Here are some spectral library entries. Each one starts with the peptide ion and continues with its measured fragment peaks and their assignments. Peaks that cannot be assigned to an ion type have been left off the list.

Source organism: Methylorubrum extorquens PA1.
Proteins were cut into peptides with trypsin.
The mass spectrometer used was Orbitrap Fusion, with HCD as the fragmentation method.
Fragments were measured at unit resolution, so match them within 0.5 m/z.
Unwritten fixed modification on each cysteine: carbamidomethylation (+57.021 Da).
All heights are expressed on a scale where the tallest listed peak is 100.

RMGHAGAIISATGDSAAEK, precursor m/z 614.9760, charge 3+
241.87 5 b4^2
277.20 5 b5^2
305.71 32 b6^2
327.19 11 b3-18
341.16 100 b7^2
397.71 60 b8^2
454.26 17 b9^2 or a4
482.21 4 b4
488.80 25 b10-18^2
497.84 9 b10^2
505.30 10 y5
524.44 6 b11-18^2
533.52 7 b11^2
620.39 4 y6
677.43 16 y7
681.41 22 b7 or y15^2
778.40 19 y8
779.42 6 y8 iso1
794.45 22 b8
795.50 7 b8 iso1
849.43 11 y9
907.58 5 b9
918.53 8 y10-18
936.52 36 y10
937.53 6 y10 iso1
1049.66 14 y11
1050.56 7 y11 iso1
Assignment confidence: 99%

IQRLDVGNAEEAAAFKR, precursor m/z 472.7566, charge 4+
120.21 45 immonium F
175.06 35 y1
450.35 36 y3
461.23 62 y8^2
521.38 71 y4
549.85 42 y15^3
554.10 27 y10^2
582.50 37 y11^2
592.50 100 y5
593.47 31 y5 iso1
626.39 67 b5
627.30 33 b5 iso1
663.49 74 y6
664.45 35 y6 iso1
725.46 26 b6
792.46 52 y7
Assignment confidence: 99%

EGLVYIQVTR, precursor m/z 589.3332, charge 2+
169.06 9 b2-18
175.13 9 y1
187.04 24 b2
272.09 8 a3
276.15 9 y2
282.10 13 b3-18
300.17 43 b3
371.33 9 a4
375.18 11 y3
381.19 21 b4-18
390.39 14 y6^2
399.40 12 b4
503.26 39 y4
504.28 9 y4 iso1
616.46 70 y5
617.50 17 y5 iso1
779.60 100 y6
780.52 29 y6 iso1
786.23 8 b7-17
878.76 38 y7
879.72 16 y7 iso1
Assignment confidence: 99%

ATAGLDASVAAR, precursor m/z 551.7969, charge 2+
145.21 21 a2
155.11 33 b2-18
173.12 37 b2
301.21 14 b4
386.24 14 a5
396.25 13 b5-18
430.28 21 y9^2
503.44 33 y5
542.89 26 p-18^2
574.43 53 y6
689.48 100 y7
690.43 24 y7 iso1
802.49 19 y8
859.58 59 y9
930.65 38 y10
Assignment confidence: 99%

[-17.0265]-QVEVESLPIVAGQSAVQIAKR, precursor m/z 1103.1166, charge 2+
175.13 32 y1
340.05 32 b3
439.24 95 b4
440.28 29 b4 iso1
540.43 28 a5
568.28 50 b5
655.16 22 b6
719.63 25 y14^2
750.49 45 b7-18
819.55 27 y16^2
1094.98 26 p-17^2
1128.72 93 y11
1227.90 40 y12
1437.94 100 y14
1438.90 68 y14 iso1
Assignment confidence: 99%